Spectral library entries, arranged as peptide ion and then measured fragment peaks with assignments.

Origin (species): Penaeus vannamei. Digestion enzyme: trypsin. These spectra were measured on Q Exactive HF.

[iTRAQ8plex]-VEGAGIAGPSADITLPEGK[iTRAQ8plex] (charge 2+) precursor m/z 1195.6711
110.071 -> 74, 136.076 -> 47, 138.055 -> 60, 139.086 -> 47, 141.093 -> 93
143.101 -> 144, 143.110 -> 68, 145.100 -> 248, 145.110 -> 55, 147.110 -> 82
156.077 -> 92, 163.111 -> 91, 201.182 -> 356, 203.183 -> 108, 204.087 -> 64
219.192 -> 320, 221.194 -> 70, 249.160 -> 62, 277.154 -> 80, 294.181 -> 102
305.209 -> 218, 376.242 -> 117, 376.285 -> 68 = a1+, 384.188 -> 58, 404.278 -> 552 = b1+
406.197 -> 130, 423.223 -> 295, 451.315 -> 180 = y1+, 489.330 -> 47, 494.297 -> 108
498.237 -> 69, 508.337 -> 304 = y2+, 516.247 -> 113, 522.291 -> 286, 533.320 -> 306 = b2+
534.338 -> 49, 540.302 -> 69, 580.313 -> 61, 590.345 -> 136 = b3+, 633.386 -> 77 = a4+
659.351 -> 50, 661.380 -> 245 = b4+, 677.361 -> 803, 718.402 -> 383 = b5+, 733.304 -> 54
733.429 -> 61, 734.433 -> 999 = y4+, 790.451 -> 53, 803.494 -> 155 = a6+, 831.486 -> 394 = b6+
833.454 -> 47, 847.520 -> 144 = y5+, 902.523 -> 342 = b7+, 941.499 -> 53, 948.566 -> 129 = y6+
959.544 -> 182 = b8+, 1061.644 -> 80 = y7+, 1329.695 -> 123 = b12+, 1431.800 -> 53 = y11+, 1488.820 -> 88 = y12+
1489.806 -> 53, 1559.858 -> 76 = y13+, 1656.915 -> 78 = b15+, 2087.119 -> 50
ID confidence: near certain, 99%

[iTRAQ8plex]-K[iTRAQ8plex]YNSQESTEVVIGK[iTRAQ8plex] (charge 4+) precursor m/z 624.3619
102.055 -> 90 = imm. E, 110.071 -> 143, 136.076 -> 95 = imm. Y, 141.093 -> 156, 143.101 -> 172
145.099 -> 265, 145.110 -> 102, 147.109 -> 167, 149.116 -> 85, 158.093 -> 213
160.088 -> 82, 163.111 -> 122, 169.134 -> 84, 172.124 -> 81, 175.119 -> 535
185.165 -> 79, 201.181 -> 482, 203.183 -> 154, 205.097 -> 110, 205.190 -> 87
217.135 -> 97, 219.192 -> 599, 221.194 -> 189, 223.201 -> 93, 245.132 -> 77
253.079 -> 181, 302.151 -> 96, 305.209 -> 300, 323.217 -> 139, 325.186 -> 100
361.196 -> 261, 362.181 -> 314, 386.213 -> 99, 404.277 -> 209, 418.293 -> 75
421.227 -> 78, 436.247 -> 531, 451.314 -> 454 = y1+, 468.268 -> 88, 493.222 -> 97
507.812 -> 96 = b3++, 508.337 -> 999 = y2+, 549.331 -> 264, 580.329 -> 195, 588.296 -> 114
606.305 -> 354, 614.377 -> 102, 615.359 -> 155 = b5++, 615.850 -> 90, 621.422 -> 365 = y3+
679.877 -> 246 = b6++, 720.488 -> 84 = y4+, 723.394 -> 146 = b7++, 733.443 -> 101, 751.406 -> 87
764.914 -> 226 = b8-H2O++, 773.920 -> 112 = b8++, 824.443 -> 107, 829.436 -> 234 = b9-H2O++, 830.427 -> 88
837.938 -> 98, 838.438 -> 954 = b9++, 887.972 -> 390 = b10++, 941.553 -> 212
ID confidence: near certain, 99%